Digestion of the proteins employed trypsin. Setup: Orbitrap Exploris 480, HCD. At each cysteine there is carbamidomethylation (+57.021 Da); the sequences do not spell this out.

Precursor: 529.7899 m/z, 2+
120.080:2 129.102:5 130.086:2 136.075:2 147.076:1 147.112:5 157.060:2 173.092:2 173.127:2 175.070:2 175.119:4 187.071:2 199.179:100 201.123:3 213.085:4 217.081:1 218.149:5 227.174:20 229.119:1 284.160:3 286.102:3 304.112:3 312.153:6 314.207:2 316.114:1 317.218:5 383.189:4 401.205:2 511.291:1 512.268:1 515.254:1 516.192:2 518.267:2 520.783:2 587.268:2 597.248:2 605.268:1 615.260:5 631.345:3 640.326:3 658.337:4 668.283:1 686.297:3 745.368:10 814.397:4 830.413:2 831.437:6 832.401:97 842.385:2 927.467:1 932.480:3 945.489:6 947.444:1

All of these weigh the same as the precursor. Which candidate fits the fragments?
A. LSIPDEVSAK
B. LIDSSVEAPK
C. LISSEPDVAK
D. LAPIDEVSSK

Option: C; peptide: LISSEPDVAK. How many b and y ions does each candidate match? 6 for A, 4 for B, 9 for C and 2 for D.

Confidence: very strong
Peak identities: 199.179 is a2, 832.401 is y8, 227.174 is b2, 745.368 is y7, 945.489 is y9, 312.153 is int PDV, 129.102 is y1-H2O, 317.218 is y3, 218.149 is y2, 147.112 is y1, 383.189 is int PDVA, 658.337 is y6, 213.085 is int PD, 814.397 is y8-H2O, 201.123 is y2-NH3, 286.102 is int SSE-H2O, 304.112 is int SSE, 640.326 is y6-H2O, 314.207 is b3, 130.086 is y1-NH3, 175.070 is int SS, 520.783 is precursor-H2O++, 157.060 is int SS-H2O, 217.081 is int SE, 147.076 is int SS-CO, 512.268 is b5-H2O, 927.467 is y9-H2O